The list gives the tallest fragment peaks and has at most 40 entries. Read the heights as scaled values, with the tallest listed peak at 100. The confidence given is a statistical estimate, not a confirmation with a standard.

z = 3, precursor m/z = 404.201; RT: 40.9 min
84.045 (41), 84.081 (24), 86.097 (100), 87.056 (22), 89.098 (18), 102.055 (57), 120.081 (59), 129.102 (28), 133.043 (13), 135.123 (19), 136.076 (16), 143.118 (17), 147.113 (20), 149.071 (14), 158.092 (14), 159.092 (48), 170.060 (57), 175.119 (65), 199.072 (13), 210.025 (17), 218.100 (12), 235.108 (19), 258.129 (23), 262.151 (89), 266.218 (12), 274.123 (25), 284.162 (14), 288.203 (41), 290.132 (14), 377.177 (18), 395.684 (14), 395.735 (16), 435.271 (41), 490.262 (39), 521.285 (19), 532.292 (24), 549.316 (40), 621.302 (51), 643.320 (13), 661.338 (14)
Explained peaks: 84.045 [immonium E-H2O] | 86.097 [immonium L/I] | 87.056 [immonium N] | 102.055 [immonium E] | 120.081 [immonium F] | 133.043 [immonium C(cam)] | 158.092 [y1-NH3] | 175.119 [y1] | 274.123 [b2] | 288.203 [y2] | 435.271 [y3] | 532.292 [y4-NH3] | 549.316 [y4]
Top hit: IC[Carbamidomethyl]TASENFLR 0.99
PTMs: carbamidomethylation on C2
Theoretical neutral mass: 1209.5812 Da
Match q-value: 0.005
Protein match: Neuronal membrane glycoprotein M6-a (Gpm6a, P35802)
Location: 191-200
Neutral mass: 1209.581 Da

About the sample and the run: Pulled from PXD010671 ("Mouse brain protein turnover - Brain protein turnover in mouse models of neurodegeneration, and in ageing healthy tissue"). The material is from Mus musculus. Digestion of the proteins employed trypsin. Instrument = Q Exactive; fragmentation = HCD.